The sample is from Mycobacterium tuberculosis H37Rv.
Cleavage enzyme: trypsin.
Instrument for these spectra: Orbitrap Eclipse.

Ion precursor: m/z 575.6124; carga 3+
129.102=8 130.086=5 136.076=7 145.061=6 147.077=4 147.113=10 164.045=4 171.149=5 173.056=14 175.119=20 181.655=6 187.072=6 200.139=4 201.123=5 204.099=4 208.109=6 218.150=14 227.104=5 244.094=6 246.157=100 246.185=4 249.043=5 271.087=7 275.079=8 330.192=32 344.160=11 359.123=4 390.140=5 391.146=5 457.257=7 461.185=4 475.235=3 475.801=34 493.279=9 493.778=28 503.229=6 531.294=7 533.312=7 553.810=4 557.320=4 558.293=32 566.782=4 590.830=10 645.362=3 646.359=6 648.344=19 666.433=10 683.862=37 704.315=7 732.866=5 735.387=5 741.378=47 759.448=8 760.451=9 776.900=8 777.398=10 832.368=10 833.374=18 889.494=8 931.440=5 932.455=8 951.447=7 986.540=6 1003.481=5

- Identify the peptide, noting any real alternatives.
  DGADADDDQRPAPLLR [very strong]

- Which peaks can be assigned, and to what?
  145.061: a(2)
173.056: b(2)
175.119: y(1)
244.094: b(3)
359.123: b(4)
475.801: y(8)^2
533.312: y(9)^2
590.830: y(10)^2
648.344: y(11)^2
666.433: y(6)
683.862: y(12)^2
732.866: y(13)-NH3^2
741.378: y(13)^2
776.900: y(14)^2
777.398: y(14)^2 iso1

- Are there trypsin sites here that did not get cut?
  No missed sites.

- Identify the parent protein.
  ESX conserved component EccC2. ESX-2 type VII secretion system protein. Possible membrane protein (eccC2, O05450), residues 400 to 415.

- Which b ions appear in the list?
  b2, b3 and b4.

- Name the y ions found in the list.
  y1, y6, y8, y9, y10, y11, y12, y13 and y14.